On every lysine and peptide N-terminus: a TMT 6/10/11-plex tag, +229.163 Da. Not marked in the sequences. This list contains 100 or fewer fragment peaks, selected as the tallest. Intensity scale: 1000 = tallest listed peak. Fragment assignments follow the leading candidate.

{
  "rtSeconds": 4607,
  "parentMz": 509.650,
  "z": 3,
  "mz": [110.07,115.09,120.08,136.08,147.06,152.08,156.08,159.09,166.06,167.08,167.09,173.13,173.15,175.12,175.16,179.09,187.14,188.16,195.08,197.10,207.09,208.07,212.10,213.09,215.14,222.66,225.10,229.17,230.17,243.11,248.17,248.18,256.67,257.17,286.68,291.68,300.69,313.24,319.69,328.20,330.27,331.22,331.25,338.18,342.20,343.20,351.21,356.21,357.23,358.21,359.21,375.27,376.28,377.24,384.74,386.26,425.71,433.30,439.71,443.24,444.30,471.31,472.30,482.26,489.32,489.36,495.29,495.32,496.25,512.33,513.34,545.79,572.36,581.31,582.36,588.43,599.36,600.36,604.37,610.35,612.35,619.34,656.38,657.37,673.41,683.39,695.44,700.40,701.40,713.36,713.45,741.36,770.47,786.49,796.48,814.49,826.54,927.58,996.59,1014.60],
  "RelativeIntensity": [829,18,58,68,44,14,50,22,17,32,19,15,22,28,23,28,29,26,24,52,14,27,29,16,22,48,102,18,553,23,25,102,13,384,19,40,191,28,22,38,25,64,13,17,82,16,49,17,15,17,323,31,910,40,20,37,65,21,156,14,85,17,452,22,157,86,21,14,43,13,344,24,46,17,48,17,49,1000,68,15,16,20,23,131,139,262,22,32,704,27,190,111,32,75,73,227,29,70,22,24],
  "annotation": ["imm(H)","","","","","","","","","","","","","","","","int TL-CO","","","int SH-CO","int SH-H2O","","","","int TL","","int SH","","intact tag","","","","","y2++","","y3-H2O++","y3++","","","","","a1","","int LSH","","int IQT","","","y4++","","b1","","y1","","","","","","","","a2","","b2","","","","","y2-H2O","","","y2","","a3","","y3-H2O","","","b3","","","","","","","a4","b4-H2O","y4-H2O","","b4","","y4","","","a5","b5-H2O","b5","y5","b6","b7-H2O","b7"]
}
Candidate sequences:
1. EIQTLLSHK: very high, 99%
Modified residues: only the fixed ones; Share of listed intensity explained: 75%; Bond coverage: 8 of 8; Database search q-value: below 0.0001; Taxon: Homo sapiens; Measured neutral mass: 1525.928 Da

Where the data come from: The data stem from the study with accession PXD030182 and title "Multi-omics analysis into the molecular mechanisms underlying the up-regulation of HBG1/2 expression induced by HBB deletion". The sample was prepared from Homo sapiens. The study asks how homozygous knockout of HBB in the human erythroid progenitor cell line HUDEP2 leads to up-regulation of HBG1/2 (fetal globin). Wild-type and HBB-knockout cells (three biological replicates each) were compared by ATAC-seq, RNA-seq, TMT-labelled proteomics and TiO2-enriched phosphoproteomics. FASP trypsin digestion, 6-plex TMT labelling, HPLC peptide fractionation, TiO2 phosphopeptide enrichment; nano-LC (EASY-nLC 1000) C18 gradient with formic acid/acetonitrile, Orbitrap Exploris 480, DDA top-15 HCD. Recorded for this sample: strain: HUDEP2; material: cells; mixed conditions: wild type and HBB knockout. Proteins were subjected to digestion with trypsin. The fragmentation method was HCD.